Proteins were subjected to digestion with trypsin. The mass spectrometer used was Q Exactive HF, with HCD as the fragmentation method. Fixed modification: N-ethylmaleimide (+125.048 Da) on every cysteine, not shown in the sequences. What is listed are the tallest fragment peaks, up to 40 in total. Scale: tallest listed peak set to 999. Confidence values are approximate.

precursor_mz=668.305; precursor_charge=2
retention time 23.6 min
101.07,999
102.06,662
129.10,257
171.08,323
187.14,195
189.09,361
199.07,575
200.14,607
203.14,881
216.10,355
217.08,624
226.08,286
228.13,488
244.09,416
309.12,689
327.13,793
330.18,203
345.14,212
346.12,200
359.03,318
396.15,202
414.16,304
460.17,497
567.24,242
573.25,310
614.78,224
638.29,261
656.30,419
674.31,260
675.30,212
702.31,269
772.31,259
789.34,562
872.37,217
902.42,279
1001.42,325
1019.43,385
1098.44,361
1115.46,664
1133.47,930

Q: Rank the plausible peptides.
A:
- ESQSK[+114.0429]SEENIA	firm

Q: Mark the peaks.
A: 203.14 y2; 217.08 b2; 345.14 b3; 674.31 b5; 1019.43 b8; 1133.47 b9; 567.24 b9++; 199.07 b2-H2O; 327.13 b3-H2O; 414.16 b4-H2O; 656.30 b5-H2O; 872.37 b7-H2O; 1001.42 b8-H2O; 1115.46 b9-H2O; 614.78 b10-H2O++; 102.06 a1; 189.09 a2; 200.14 internal NI-CO; 216.10 internal SQ; 226.08 internal EN-H2O; 228.13 internal NI; 244.09 internal EN; 330.18 internal SK[+114.0429]; 346.12 internal SEE; 460.17 internal SEEN; 101.07 Q immonium

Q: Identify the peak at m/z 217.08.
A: Identity of m/z 217.08: b2 - the first 2 residues (ES), charge 1+.

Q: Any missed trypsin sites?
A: No.

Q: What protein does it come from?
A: ZZ-type domain-containing protein (sqst-1, Q22436), residues 480 to 490.

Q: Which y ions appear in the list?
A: y2.